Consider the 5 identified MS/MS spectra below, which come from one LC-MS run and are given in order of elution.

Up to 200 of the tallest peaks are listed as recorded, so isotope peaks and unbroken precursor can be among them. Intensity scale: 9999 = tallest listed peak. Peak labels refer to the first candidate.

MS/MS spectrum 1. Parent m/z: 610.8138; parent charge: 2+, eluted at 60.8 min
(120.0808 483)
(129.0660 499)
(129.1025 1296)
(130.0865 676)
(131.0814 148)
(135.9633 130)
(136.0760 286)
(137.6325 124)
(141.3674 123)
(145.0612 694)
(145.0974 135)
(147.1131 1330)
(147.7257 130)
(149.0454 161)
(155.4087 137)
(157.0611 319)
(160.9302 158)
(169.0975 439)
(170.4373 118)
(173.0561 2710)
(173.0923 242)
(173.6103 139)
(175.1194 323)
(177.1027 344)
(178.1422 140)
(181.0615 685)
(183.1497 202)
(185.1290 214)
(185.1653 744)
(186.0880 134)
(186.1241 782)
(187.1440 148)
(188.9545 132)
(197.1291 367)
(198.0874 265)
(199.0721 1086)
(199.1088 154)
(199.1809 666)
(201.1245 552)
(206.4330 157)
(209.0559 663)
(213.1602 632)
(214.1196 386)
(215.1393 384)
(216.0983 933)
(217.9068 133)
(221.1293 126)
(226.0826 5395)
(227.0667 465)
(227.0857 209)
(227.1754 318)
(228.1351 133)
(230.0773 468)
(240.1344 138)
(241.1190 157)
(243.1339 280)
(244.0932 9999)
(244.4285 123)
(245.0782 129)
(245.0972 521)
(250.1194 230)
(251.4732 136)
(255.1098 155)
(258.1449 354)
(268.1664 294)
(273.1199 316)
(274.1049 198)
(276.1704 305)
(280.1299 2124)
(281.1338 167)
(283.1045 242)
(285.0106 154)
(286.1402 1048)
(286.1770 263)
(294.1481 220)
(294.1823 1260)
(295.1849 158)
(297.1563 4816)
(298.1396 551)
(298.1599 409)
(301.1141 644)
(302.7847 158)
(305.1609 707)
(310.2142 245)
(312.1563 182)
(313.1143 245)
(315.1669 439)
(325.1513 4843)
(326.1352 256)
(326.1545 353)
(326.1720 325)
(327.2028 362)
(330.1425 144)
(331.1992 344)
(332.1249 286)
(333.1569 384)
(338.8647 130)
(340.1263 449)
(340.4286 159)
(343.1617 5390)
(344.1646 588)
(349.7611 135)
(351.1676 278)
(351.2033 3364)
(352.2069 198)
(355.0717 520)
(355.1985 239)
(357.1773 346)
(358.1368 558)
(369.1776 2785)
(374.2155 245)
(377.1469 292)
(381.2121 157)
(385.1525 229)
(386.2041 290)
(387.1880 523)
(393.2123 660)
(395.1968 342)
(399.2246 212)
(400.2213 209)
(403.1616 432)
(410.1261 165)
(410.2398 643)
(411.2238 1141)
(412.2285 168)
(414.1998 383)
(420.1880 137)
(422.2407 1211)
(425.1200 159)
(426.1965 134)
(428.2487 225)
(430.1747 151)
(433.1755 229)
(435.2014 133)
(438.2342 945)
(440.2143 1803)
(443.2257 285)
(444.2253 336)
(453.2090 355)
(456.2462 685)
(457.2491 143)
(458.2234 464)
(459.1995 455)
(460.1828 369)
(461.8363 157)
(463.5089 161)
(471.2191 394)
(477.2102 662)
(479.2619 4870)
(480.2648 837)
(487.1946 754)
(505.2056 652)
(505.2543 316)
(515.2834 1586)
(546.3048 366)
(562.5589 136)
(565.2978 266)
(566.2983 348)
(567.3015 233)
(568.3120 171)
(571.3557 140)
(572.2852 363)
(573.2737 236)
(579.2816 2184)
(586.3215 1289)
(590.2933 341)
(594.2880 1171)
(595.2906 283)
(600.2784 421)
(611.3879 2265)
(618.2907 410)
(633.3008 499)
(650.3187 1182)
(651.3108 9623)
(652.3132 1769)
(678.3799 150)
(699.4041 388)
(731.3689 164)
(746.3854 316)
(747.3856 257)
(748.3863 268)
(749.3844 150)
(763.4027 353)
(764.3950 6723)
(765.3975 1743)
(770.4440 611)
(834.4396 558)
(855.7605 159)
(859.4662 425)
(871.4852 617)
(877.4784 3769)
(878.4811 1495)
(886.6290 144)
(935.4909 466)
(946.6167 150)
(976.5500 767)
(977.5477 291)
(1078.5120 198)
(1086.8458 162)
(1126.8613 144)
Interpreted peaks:
mz,ion
147.11,y1+ +K
294.18,y2+ +F
351.20,y3+ +G
422.24,y4+ +A
479.26,y5+ +G
594.29,y6+ +D
651.31,y7+ +G
764.40,y8+ +I
877.48,y9+ +L
976.55,y10+ +V
244.09,b2+ +EN
343.16,b3+ +V
456.25,b4+ +L
129.10,y1-H2O+
130.09,y1-NH3+
276.17,y2-H2O+
633.30,y7-H2O+
746.39,y8-H2O+
859.47,y9-H2O+
226.08,b2-H2O+
227.07,b2-NH3+
325.15,b3-H2O+
326.14,b3-NH3+
438.23,b4-H2O+
216.10,a2+
315.17,a3+
428.25,a4+
129.07,internal GA
145.06,internal GD-CO
173.06,internal GD
185.17,internal VL-CO
186.09,internal GAG
186.12,internal NV-CO
199.18,internal LI-CO
213.16,internal VL
214.12,internal NV
227.18,internal LI
230.08,internal GDG
286.14,internal IGD
301.11,internal GDGA
327.20,internal NVL
333.16,internal GAGF
399.22,internal LIGD
120.08,imm F
227.09,b2-H2O+ iso1
245.10,b2+ iso1
295.18,y2+ iso1
326.15,b3-H2O+ iso1
344.16,b3+ iso1
352.21,y3+ iso1
457.25,b4+ iso1
480.26,y5+ iso1
595.29,y6+ iso1
652.31,y7+ iso1
747.39,y8-H2O+ iso1
765.40,y8+ iso1
878.48,y9+ iso1
977.55,y10+ iso1
Proposed peptides:
1. ENVLIGDGAGFK with an M+1 precursor (confidence 0.90)
Elemental formula: C54H86N14O18
Calculated monoisotopic mass: 1218.6245 Da
Cleavages seen: 10 of 11
Measured neutral mass: 1219.613 Da (M+1 peak)

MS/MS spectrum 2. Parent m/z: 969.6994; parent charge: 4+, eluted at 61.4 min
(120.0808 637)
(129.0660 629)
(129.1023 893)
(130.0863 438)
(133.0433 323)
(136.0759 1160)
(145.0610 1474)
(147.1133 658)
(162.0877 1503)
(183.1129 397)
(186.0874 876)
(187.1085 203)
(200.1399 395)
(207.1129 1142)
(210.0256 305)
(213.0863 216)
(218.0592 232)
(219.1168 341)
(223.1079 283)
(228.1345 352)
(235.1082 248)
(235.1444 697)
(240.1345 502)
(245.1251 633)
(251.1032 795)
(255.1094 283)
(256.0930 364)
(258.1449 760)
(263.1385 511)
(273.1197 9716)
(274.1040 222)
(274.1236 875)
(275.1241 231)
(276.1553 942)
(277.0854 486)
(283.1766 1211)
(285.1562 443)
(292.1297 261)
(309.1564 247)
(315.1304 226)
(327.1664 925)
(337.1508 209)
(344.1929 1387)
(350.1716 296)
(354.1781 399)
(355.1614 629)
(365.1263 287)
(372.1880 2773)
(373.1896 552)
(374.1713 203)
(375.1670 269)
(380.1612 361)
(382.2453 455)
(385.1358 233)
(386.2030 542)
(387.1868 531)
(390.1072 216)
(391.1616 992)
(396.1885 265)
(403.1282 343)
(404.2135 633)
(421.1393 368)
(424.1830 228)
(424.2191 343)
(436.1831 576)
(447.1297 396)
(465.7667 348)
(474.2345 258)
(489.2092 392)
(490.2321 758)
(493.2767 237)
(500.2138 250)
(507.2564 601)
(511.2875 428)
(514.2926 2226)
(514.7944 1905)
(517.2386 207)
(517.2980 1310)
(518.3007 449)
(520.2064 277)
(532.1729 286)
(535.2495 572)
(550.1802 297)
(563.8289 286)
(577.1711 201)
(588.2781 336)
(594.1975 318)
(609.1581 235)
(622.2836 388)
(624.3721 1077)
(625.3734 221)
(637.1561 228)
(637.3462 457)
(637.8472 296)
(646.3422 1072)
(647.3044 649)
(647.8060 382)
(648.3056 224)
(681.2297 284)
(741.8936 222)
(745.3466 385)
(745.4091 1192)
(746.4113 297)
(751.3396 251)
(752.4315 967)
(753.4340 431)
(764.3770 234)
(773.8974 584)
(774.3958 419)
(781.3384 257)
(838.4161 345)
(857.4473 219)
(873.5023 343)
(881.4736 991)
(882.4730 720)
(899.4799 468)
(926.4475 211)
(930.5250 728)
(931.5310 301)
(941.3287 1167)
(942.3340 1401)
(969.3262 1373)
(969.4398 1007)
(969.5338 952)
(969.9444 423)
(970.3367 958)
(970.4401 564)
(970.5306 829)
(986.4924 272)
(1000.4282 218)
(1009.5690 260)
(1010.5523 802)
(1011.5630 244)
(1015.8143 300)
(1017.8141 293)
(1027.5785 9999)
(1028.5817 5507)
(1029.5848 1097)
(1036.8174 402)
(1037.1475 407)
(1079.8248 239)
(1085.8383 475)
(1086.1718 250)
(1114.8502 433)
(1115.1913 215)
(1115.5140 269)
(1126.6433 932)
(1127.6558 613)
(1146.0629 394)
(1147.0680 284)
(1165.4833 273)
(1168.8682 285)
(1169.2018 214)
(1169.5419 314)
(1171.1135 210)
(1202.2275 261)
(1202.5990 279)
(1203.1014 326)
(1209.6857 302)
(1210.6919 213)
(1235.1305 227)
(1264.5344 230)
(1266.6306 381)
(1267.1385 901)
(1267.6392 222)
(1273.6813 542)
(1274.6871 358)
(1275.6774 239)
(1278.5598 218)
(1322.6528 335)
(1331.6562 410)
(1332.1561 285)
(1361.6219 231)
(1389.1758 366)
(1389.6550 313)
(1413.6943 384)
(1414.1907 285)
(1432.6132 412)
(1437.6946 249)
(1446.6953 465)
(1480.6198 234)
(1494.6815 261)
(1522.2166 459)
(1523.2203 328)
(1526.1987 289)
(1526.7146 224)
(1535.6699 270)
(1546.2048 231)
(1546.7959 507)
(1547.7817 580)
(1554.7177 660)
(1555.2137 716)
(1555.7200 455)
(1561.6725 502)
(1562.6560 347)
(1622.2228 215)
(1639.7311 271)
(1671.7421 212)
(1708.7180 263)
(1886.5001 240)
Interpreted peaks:
mz,ion
147.11,y1+ +K
276.16,y2+ +E
404.21,y3+ +Q
517.30,y4+ +L
646.34,y5+ +E
745.41,y6+ +V
873.50,y7+ +K
930.53,y8+ +G
465.77,y8++
1027.58,y9+ +P
514.29,y9++
1126.64,y10+ +V
563.83,y10++
1273.68,y11+ +M(ox)
637.35,y11++
773.90,y14++ +GSE
838.42,y15++ +E
1146.06,y21++
764.38,y21+++
1202.60,y22++ +L
1266.63,y24++ +GA
1168.87,y32+++
145.06,b2+ +SG
273.12,b3+ +Q
372.19,b4+ +V
535.25,b5+ +Y
622.28,b6+ +S
129.10,y1-H2O+
130.09,y1-NH3+
258.14,y2-H2O+
386.20,y3-H2O+
387.19,y3-NH3+
1009.57,y9-H2O+
1010.55,y9-NH3+
1209.69,y11-CH4SO+
741.89,y14-CH4SO++
1322.65,y25-NH3++
255.11,b3-H2O+
256.09,b3-NH3+
354.18,b4-H2O+
355.16,b4-NH3+
517.24,b5-H2O+
751.34,b7-H2O+
1671.74,b32-NH3++
245.13,a3+
344.19,a4+
507.26,a5+
129.07,internal GA
186.09,internal GQ
187.11,internal SV
200.14,internal QV-CO
207.11,internal SF-CO
218.06,internal GC(cam)
223.11,internal YS-CO
228.13,internal QV
235.11,internal SF
235.14,internal VY-CO
251.10,internal YS
263.14,internal VY
274.10,internal EGS
277.09,internal EM(ox)
283.18,internal PGK
285.16,internal GQV
292.13,internal SFG
350.17,internal VYS
365.13,internal FGC(cam)
382.25,internal VPGK
390.11,internal C(cam)ND
421.14,internal GSEM(ox)
447.13,internal GC(cam)ND
511.29,internal PGKVE
624.37,internal PGKVEL
120.08,imm F
133.04,imm C(cam)
136.08,imm Y
274.12,b3+ iso1
275.12,b3+ iso2
373.19,b4+ iso1
514.79,y9++ iso1
518.30,y4+ iso1
625.37,internal PGKVEL iso1
637.85,y11++ iso1
746.41,y6+ iso1
774.40,y14++ iso1
931.53,y8+ iso1
1011.56,y9-NH3+ iso1
1028.58,y9+ iso1
1029.58,y9+ iso2
1127.66,y10+ iso1
1169.20,y32+++ iso1
1169.54,y32+++ iso2
1203.10,y22++ iso1
1210.69,y11-CH4SO+ iso1
1267.14,y24++ iso1
1267.64,y24++ iso2
1274.69,y11+ iso1
Proposed peptides:
1. SGQVYSFGC(cam)NDEGALGRDTSVEGSEM(ox)VPGKVELQEK (confidence 0.99)
Elemental formula: C161H255N45O62S2
Calculated monoisotopic mass: 3874.7626 Da
Cleavages seen: 21 of 35
Measured neutral mass: 3874.768 Da

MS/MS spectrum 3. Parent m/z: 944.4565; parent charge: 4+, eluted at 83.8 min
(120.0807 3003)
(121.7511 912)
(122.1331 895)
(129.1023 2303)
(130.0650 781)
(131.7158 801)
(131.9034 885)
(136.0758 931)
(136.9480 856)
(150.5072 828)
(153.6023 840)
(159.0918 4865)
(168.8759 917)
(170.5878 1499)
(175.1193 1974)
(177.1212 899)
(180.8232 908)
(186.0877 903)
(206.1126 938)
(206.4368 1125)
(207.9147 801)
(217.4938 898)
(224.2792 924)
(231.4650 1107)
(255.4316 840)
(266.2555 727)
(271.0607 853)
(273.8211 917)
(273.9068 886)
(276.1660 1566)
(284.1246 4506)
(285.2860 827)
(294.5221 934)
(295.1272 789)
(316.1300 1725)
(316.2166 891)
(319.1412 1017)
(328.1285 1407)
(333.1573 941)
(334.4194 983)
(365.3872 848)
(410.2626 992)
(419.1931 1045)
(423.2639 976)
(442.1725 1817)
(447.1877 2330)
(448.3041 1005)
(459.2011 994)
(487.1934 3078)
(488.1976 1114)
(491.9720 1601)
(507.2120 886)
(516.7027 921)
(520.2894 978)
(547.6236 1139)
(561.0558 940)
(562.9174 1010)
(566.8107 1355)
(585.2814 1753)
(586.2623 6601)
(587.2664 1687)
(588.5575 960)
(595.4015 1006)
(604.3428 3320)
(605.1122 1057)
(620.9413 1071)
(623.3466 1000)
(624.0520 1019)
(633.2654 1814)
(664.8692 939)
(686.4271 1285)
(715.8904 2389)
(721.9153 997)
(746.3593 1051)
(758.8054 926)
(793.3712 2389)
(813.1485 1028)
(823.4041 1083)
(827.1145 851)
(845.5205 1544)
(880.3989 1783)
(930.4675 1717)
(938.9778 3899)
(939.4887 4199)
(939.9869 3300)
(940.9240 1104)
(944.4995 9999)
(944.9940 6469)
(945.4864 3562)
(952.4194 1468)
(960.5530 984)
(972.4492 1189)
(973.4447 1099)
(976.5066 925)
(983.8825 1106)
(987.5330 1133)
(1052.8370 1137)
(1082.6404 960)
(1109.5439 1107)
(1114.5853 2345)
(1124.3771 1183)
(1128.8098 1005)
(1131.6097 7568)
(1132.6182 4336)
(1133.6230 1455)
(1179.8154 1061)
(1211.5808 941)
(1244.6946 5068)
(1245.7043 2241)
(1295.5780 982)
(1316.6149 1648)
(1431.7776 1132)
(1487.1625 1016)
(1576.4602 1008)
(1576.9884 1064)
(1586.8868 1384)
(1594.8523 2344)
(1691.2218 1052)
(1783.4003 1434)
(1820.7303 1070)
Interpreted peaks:
mz,ion
175.12,y1+ +R
276.17,y2+ +T
604.34,y5+ +SQL
845.52,y7+ +KI
423.26,y7++
960.55,y8+ +D
1131.61,y10+ +GN
1244.69,y11+ +L
715.89,y12++ +W
938.98,y16++
186.09,b2+ +QG
333.16,b3+ +F
1114.59,y10-NH3+
930.47,y16-NH3++
316.13,b3-NH3+
487.19,b5-NH3+
585.28,b6-H2O+
586.26,b6-NH3+
972.45,b10-H2O+
940.92,b18-NH3++
284.12,internal PGE
319.14,internal FGN
447.19,internal PGEY
633.27,internal PGEYW
120.08,imm F
136.08,imm Y
159.09,imm W
488.20,b5-NH3+ iso1
587.27,b6-NH3+ iso1
973.44,b10-H2O+ iso1
1132.62,y10+ iso1
1133.62,y10+ iso2
1245.70,y11+ iso1
Proposed peptides:
1. QGFGNVATNTDGKNYC(cam)GLPGEYWLGNDKISQLTR with an M+1 precursor (confidence 0.90)
Elemental formula: C164H249N47O54S
Calculated monoisotopic mass: 3772.7904 Da
Cleavages seen: 11 of 33
Measured neutral mass: 3773.797 Da (M+1 peak)

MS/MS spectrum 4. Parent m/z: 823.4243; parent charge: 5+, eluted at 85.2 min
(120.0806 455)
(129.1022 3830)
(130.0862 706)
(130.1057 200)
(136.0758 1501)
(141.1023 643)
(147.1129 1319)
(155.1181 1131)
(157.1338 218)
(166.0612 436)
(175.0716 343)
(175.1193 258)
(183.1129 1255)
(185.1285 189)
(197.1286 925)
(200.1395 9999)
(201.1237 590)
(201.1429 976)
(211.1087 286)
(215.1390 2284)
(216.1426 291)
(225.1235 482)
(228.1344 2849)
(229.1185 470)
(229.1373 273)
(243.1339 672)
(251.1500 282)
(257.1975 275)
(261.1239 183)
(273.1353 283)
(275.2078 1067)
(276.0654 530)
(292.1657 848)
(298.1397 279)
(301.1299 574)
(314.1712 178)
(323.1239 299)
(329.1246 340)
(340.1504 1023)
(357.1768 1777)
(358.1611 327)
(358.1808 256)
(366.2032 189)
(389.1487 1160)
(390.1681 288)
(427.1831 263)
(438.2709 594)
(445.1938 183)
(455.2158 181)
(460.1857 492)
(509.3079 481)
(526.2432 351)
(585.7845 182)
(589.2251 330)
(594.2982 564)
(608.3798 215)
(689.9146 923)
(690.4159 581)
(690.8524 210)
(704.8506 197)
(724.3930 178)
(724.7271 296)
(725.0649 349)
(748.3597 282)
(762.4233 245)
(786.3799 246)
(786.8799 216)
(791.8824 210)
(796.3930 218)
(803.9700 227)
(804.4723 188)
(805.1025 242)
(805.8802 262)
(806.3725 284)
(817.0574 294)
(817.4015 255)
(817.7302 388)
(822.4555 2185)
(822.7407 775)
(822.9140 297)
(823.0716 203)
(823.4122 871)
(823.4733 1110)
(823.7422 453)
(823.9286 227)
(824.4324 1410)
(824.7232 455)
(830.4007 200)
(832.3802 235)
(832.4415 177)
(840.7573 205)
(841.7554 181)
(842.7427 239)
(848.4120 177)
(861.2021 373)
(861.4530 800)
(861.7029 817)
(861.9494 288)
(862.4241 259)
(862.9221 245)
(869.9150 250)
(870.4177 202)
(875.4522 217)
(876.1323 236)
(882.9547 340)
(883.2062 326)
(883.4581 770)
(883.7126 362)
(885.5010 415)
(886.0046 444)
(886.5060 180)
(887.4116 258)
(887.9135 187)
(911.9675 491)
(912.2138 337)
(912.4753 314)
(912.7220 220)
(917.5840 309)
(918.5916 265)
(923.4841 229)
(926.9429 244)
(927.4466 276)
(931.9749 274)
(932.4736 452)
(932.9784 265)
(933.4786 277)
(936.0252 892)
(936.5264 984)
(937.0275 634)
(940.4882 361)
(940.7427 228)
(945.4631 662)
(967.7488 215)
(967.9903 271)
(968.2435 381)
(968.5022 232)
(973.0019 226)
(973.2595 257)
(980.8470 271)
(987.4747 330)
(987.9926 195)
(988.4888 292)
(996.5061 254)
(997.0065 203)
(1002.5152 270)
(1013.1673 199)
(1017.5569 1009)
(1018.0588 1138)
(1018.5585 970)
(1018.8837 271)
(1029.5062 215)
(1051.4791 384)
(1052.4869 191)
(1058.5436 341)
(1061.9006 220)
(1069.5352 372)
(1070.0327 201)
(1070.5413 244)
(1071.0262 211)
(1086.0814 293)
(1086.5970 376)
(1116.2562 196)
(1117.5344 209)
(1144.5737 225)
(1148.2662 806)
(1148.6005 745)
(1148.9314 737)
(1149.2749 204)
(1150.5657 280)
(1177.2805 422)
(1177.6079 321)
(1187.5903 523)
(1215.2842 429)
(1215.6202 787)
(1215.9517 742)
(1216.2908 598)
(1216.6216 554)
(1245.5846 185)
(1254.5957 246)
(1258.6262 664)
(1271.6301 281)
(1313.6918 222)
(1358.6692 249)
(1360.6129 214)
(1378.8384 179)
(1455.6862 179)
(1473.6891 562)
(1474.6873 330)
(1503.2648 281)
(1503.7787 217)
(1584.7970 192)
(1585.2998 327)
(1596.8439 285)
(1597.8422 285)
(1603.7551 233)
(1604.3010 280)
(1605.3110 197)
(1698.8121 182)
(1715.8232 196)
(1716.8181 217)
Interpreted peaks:
mz,ion
147.11,y1+ +K
275.21,y2+ +K
438.27,y3+ +Y
509.31,y4+ +A
608.38,y5+ +V
917.58,y8+ +PVI
689.91,y12++
803.97,y14++ +LD
885.50,y15++ +Y
936.03,y16++ +T
1017.56,y17++ +Y
1086.08,y18++ +H
724.39,y18+++
805.10,y20+++ +EL
1215.28,y31+++
228.13,b2+ +NI
357.18,b3+ +E
748.36,b19+++
129.10,y1-H2O+
130.09,y1-NH3+
257.20,y2-H2O+
211.11,b2-NH3+
340.15,b3-NH3+
1245.58,b21-NH3++
200.14,a2+
183.11,internal IS-H2O
197.13,internal PV
201.12,internal IS
215.14,internal IE-CO
225.12,internal IE-H2O
229.12,internal ID
243.13,internal IE
251.15,internal LH
261.12,internal PY
273.14,internal HY-CO
292.17,internal YK
301.13,internal HY
358.16,internal EID
390.17,internal PYE
445.19,internal EIDS
455.22,internal PDEL
120.08,imm F
136.08,imm Y
130.11,y1-H2O+ iso1
201.14,a2+ iso1
216.14,internal IE-CO iso1
229.14,b2+ iso1
358.18,b3+ iso1
690.42,y12++ iso1
724.73,y18+++ iso1
725.06,y18+++ iso2
804.47,y14++ iso1
886.00,y15++ iso1
886.51,y15++ iso2
918.59,y8+ iso1
936.53,y16++ iso1
937.03,y16++ iso2
1018.06,y17++ iso1
1018.56,y17++ iso2
1215.62,y31+++ iso1
1215.95,y31+++ iso2
1216.29,y31+++ iso3
Proposed peptides:
1. NIEIDSPYEISRAPDELHYTYLDTFGRPVIVAYKK (confidence 0.90)
Elemental formula: C189H286N46O57
Calculated monoisotopic mass: 4112.0895 Da
Cleavages seen: 16 of 34
Measured neutral mass: 4112.085 Da

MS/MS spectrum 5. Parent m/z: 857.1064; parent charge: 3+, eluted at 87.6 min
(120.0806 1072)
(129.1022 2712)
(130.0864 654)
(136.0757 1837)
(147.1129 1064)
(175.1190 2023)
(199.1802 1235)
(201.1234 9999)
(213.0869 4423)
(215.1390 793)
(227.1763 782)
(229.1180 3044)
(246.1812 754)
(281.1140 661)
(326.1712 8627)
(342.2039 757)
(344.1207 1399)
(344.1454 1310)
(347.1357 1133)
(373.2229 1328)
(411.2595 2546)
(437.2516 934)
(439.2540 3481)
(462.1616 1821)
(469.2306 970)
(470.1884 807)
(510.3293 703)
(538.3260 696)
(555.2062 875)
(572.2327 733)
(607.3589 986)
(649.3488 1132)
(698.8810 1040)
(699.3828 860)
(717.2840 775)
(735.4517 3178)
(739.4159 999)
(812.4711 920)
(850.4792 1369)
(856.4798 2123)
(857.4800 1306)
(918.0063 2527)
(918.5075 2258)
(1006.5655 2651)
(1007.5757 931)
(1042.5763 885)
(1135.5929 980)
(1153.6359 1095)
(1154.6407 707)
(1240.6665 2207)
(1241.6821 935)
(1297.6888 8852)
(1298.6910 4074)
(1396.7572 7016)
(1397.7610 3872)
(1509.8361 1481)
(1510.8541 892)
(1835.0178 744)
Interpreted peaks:
mz,ion
175.12,y1+ +R
437.25,y3+ +VY
607.36,y5+ +AV
735.45,y6+ +K
850.48,y7+ +D
1006.57,y9+ +GV
1153.64,y10+ +F
1240.67,y11+ +S
1297.69,y12+ +G
649.35,y12++
1396.76,y13+ +V
698.88,y13++
1509.84,y14+ +I
1835.02,y17+ +PDL
918.01,y17++
229.12,b2+ +DL
344.15,b3+ +D
572.23,b6+ +GNG
555.21,b6-NH3+
717.28,b7-H2O+
201.12,a2+
199.18,internal LI-CO
213.09,internal PD
227.18,internal LI
326.17,internal PDL
342.20,internal DLI
344.12,internal DGNG
439.25,internal PDLI
538.33,internal PDLIV
120.08,imm F
136.08,imm Y
699.38,y13++ iso1
918.51,y17++ iso1
1007.58,y9+ iso1
1154.64,y10+ iso1
1298.69,y12+ iso1
1397.76,y13+ iso1
Proposed peptides:
1. DLDGNGYPDLIVGSFGVDKAVVYR (confidence 0.99)
Elemental formula: C116H177N29O37
Calculated monoisotopic mass: 2568.2860 Da
Cleavages seen: 15 of 23
Measured neutral mass: 2568.297 Da

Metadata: Taxon: Homo sapiens. Sample conditions: clinical group: histologically normal; time: fetal; material: liver; extract: basic reversed-phase peptide fractionation; method: basic reversed-phase fractionation, LTQ Orbitrap Elite; fraction: 15. Digestion protease: trypsin. Note that fragmentation was by HCD.